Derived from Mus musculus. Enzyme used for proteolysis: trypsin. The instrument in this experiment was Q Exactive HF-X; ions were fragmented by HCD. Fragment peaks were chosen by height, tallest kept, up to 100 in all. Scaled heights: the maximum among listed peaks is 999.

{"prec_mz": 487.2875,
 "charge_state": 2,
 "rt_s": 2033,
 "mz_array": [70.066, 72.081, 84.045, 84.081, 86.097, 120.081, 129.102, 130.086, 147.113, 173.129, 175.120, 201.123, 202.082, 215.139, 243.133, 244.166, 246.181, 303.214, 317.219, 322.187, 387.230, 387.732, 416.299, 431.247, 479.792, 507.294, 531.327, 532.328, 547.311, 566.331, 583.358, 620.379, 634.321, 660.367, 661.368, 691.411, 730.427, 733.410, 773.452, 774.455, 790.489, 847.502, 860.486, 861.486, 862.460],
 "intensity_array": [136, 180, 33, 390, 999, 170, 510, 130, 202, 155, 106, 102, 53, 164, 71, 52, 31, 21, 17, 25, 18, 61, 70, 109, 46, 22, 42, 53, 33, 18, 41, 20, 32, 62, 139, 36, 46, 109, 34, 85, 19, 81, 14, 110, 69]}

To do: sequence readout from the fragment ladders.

The precursor ion (m/z 487.2875, charge 2+) has a neutral mass of 972.560 Da.

y ladder (C-terminus first), start = water + proton (19.018):
y1 175.120: +156.102 = R
y3 416.299: +241.179 = possibly K + L/I
y4 531.327: +115.028 = D
y5 660.367: +129.040 = E
y6 773.452: +113.085 = L/I
y7 860.486: +87.034 = S
Whole peptide (MH+) minus the last y ion: 113.08 = L/I

The steps fix LSLED<241.179>R, where a mass stands for residues that they leave open. Leu and Ile weigh the same, so both are written L.

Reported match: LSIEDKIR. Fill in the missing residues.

- KI: calculated 241.179, observed 241.179
Whole peptide: calculated 972.560 Da, measured 972.560.

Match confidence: 0.99
Labelled peaks: immonium L/I = 86.097, immonium K-NH3 = 84.081, a2 = 173.129, y1 = 175.120, b2 = 201.123, y3 = 416.299, y5 = 660.367, y4 = 531.327, y6 = 773.452, immonium E-H2O = 84.045, y6^2 = 387.230, y7 = 860.486